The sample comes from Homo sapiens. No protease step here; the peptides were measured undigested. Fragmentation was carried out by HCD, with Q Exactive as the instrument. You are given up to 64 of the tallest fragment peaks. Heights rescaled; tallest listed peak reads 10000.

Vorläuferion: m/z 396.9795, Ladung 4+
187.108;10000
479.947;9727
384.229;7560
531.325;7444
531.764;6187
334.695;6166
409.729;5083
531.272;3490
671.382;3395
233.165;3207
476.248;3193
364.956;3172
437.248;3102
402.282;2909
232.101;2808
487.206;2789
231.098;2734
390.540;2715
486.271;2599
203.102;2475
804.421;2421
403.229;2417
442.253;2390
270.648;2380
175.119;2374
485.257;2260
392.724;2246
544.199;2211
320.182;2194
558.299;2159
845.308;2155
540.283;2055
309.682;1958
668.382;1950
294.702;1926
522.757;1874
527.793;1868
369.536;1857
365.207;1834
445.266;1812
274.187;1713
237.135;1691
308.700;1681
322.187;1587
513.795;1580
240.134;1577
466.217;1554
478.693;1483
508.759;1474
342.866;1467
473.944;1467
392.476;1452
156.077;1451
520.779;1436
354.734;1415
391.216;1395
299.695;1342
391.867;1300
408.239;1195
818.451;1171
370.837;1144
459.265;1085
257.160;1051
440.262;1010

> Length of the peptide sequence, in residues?
13 residues.

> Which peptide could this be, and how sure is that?
FIRKASDVHEVRK, confident

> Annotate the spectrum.
479.947 = y12^3+ | 384.229 = y6^2+ | 531.325 = y4 | 334.695 = y5^2+ | 409.729 = b7^2+ | 233.165 = a2 | 476.248 = y8-H2O^2+ | 402.282 = y3 | 442.253 = y11^3+ | 485.257 = y8^2+ | 392.724 = parent-NH3^4+ | 668.382 = y5 | 527.793 = b9^2+ | 308.700 = b5^2+ | 392.476 = parent-H2O^4+ | 520.779 = y9^2+ | 299.695 = b5-H2O^2+ | 818.451 = b7 | 459.265 = b8^2+ | 257.160 = y4-H2O^2+

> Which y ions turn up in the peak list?
y3, y4, y5, y6, y8, y9, y11 and y12.

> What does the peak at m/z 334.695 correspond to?
At m/z 334.695: y5^2+, corresponding to the last 5 residues (HEVRK), charge 2+.

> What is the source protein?
Pyruvate kinase PKM (PKM, P14618), residues 244 to 256.